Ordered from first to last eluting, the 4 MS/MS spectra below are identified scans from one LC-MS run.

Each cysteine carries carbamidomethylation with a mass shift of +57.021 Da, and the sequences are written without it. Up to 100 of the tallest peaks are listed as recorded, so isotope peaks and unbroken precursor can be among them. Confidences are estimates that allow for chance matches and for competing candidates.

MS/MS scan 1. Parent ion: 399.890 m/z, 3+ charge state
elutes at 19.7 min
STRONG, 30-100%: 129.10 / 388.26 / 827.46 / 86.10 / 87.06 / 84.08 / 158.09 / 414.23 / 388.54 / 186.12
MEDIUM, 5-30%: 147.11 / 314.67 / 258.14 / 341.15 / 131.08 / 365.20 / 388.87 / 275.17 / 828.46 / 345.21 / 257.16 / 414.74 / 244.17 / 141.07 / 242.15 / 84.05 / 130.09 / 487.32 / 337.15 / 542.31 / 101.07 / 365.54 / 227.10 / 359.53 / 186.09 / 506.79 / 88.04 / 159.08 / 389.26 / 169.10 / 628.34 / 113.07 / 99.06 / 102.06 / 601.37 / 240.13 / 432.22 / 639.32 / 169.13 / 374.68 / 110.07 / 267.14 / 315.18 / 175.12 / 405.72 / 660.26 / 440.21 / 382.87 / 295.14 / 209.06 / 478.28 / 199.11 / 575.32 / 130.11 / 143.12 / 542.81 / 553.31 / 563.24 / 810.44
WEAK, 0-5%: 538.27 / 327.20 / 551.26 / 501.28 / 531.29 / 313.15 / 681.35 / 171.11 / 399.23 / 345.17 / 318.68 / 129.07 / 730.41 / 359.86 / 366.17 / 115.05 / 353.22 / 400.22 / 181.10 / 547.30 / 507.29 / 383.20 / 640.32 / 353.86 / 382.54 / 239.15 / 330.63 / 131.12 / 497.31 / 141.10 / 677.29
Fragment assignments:
147.11	y1
275.17	y2
388.26	y3
487.32	y4
244.17	y4++
601.37	y5
730.41	y6
827.46	y7
414.23	y7++
478.28	y8++
506.79	y9++
542.31	y10++
186.09	b2
129.10	y1-H2O
130.09	y1-NH3
257.16	y2-H2O
258.14	y2-NH3
810.44	y7-NH3
405.72	y7-NH3++
87.06	a1
158.09	a2
327.20	int. NVL
341.15	int. PEN
440.21	int. PENV
681.35	int. PENVLQ
84.05	immonium E-H2O
84.08	immonium K-NH3
86.10	immonium L/I
101.07	immonium Q
102.06	immonium E
130.11	y1-H2O M+1
389.26	y3 M+1
414.74	y7++ M+1
507.29	y9++ M+1
542.81	y10++ M+1
828.46	y7 M+1
Sequence: NAGKPENVLQK
Confidence: confident, 99%
Explained intensity: 58%

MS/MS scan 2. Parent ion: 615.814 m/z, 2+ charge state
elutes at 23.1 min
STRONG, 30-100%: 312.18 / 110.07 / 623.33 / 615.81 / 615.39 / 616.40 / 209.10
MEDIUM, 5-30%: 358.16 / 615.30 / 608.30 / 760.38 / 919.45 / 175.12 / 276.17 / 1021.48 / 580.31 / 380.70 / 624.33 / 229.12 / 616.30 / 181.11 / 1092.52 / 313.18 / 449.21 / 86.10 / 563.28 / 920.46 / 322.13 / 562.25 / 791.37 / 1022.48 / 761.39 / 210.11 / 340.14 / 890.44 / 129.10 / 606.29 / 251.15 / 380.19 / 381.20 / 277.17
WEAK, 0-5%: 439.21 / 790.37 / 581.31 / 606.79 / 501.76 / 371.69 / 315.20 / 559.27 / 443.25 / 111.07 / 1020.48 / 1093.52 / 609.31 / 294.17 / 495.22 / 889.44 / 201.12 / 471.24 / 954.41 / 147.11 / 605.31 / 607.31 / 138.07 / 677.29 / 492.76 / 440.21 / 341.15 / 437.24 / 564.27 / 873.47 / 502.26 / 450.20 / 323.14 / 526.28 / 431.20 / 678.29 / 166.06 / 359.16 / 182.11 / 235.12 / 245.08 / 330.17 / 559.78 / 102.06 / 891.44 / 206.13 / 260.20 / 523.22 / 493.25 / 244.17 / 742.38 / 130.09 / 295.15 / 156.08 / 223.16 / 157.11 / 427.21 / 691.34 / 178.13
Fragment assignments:
175.12	y1
312.18	y2
427.21	y3
526.28	y4
623.33	y5
760.38	y6
380.70	y6++
873.47	y7
437.24	y7++
501.76	y8++
559.27	y9++
229.12	b2
358.16	b3
471.24	b4
608.30	b5
919.45	b8
157.11	y1-H2O
294.17	y2-H2O
295.15	y2-NH3
605.31	y5-H2O
742.38	y6-H2O
371.69	y6-H2O++
492.76	y8-H2O++
201.12	a2
330.17	a3
443.25	a4
580.31	a5
607.31	p-NH3++
615.81	p++
223.16	int. IH-CO
235.12	int. HP
245.08	int. DE
251.15	int. IH
380.19	int. EIH
449.21	int. HPVD
495.22	int. DEIH
86.10	immonium L/I
102.06	immonium E
110.07	immonium H
111.07	immonium H M+1
313.18	y2 M+1
359.16	b3 M+1
381.20	y6++ M+1
493.25	y8-H2O++ M+1
502.26	y8++ M+1
559.78	y9++ M+1
581.31	a5 M+1
609.31	b5 M+1
624.33	y5 M+1
761.39	y6 M+1
920.46	b8 M+1
Sequence: LDEIHPVDHR
Confidence: confident, 99%
Explained intensity: 62%
Likely also present: HAMVIDGNDTR, charge 2, m/z 614.79; its peaks: b2 209.10, y2 276.17, b3 340.14, b4 439.21, y5 562.25, y6 677.29, y7 790.37, y8 889.44, y9 1020.48

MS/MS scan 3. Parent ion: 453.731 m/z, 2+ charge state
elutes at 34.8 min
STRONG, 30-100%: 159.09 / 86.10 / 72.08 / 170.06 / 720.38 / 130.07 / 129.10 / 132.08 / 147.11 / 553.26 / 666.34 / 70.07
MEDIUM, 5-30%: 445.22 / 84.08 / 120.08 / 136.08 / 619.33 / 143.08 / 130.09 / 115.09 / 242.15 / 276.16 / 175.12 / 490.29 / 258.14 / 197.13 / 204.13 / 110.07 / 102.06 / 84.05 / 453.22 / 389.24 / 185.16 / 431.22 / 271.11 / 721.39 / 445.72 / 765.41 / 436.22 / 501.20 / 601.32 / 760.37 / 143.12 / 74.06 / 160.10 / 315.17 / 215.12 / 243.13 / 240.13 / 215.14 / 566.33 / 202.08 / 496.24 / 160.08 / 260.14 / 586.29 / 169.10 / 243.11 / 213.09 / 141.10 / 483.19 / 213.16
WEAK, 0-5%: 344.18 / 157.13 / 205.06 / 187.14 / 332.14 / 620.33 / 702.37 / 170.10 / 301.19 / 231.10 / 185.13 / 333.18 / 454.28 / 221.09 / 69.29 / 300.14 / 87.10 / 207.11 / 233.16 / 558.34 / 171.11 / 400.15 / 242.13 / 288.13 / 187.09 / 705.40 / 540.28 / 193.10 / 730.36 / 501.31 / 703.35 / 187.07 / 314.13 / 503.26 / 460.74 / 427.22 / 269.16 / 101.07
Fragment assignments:
147.11	y1
276.16	y2
389.24	y3
490.29	y4
619.33	y5
720.38	y6
288.13	b2
129.10	y1-H2O
130.09	y1-NH3
258.14	y2-H2O
601.32	y5-H2O
702.37	y6-H2O
703.35	y6-NH3
260.14	a2
445.22	p-NH3++
314.13	int. TET-H2O
332.14	int. TET
344.18	int. ETL
74.06	immonium T
84.05	immonium E-H2O
84.08	immonium K-NH3
86.10	immonium L/I
102.06	immonium E
159.09	immonium W
87.10	immonium L/I M+1
160.10	immonium W M+1
445.72	p-NH3++ M+1
620.33	y5 M+1
721.39	y6 M+1
Sequence: WTETLEK
Confidence: confident, 99%
Explained intensity: 44%
Likely also present: AAVLGYEGK, charge 2, m/z 454.25; its peaks: b2 143.08, y2 204.13, b3 242.15, y3 333.18, y4 496.24, y5 553.26, y6 666.34, y7 765.41

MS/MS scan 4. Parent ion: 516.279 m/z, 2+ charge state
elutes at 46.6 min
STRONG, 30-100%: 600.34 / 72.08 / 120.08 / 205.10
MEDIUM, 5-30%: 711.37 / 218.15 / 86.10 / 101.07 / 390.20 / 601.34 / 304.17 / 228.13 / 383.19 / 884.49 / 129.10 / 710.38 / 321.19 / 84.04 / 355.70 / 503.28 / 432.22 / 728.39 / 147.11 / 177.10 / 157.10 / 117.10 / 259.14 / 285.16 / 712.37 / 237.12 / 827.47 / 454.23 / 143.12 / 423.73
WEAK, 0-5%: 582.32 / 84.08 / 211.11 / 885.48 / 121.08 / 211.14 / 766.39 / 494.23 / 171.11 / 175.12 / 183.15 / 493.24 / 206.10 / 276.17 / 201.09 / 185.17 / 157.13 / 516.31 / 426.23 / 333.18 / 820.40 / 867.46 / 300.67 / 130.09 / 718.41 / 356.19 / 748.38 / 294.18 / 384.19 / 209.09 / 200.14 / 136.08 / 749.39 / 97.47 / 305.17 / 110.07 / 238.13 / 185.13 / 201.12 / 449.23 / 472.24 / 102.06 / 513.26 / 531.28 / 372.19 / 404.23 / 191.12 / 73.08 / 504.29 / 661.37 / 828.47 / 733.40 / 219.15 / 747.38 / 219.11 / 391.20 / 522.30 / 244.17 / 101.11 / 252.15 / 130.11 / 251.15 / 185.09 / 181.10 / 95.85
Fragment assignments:
147.11	y1
218.15	y2
333.18	y3
390.20	y4
503.28	y5
252.15	y5++
600.34	y6
300.67	y6++
728.39	y7
827.47	y8
884.49	y9
205.10	b2
304.17	b3
432.22	b4
129.10	y1-H2O
130.09	y1-NH3
200.14	y2-H2O
201.12	y2-NH3
372.19	y4-H2O
582.32	y6-H2O
710.38	y7-H2O
711.37	y7-NH3
355.70	y7-H2O++
867.46	y9-NH3
177.10	a2
276.17	a3
404.23	a4
143.12	int. IG-CO
157.10	int. GV
171.11	int. IG
183.15	int. PI-CO
211.14	int. PI
228.13	int. VQ
285.16	int. GVQ
383.19	int. PIGD
454.23	int. PIGDA
72.08	immonium V
84.04	immonium Q-NH3
84.08	immonium K-NH3
86.10	immonium L/I
101.07	immonium Q
101.11	immonium K
120.08	immonium F
73.08	immonium V M+1
121.08	immonium F M+1
130.11	y1-H2O M+1
206.10	b2 M+1
219.15	y2 M+1
305.17	b3 M+1
356.19	y7-H2O++ M+1
384.19	int. PIGD M+1
391.20	y4 M+1
504.29	y5 M+1
601.34	y6 M+1
712.37	y7-NH3 M+1
828.47	y8 M+1
885.48	y9 M+1
Sequence: FGVQPIGDAK
Confidence: confident, 99%
Explained intensity: 86%

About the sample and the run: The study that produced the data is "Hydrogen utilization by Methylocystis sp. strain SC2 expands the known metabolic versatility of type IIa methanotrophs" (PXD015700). Sample source (organism): Methylocystis hydrogenophila. The study tests whether the type IIa methanotroph Methylocystis sp. strain SC2 can use hydrogen together with methane to raise biomass and protein yield. Cultures were grown at different CH4/O2 ratios with or without added H2, and their proteomes were compared by label-free proteomics. Sample details: strain: SC2; material: cells. Digestion was done with trypsin. These spectra were measured on Q Exactive.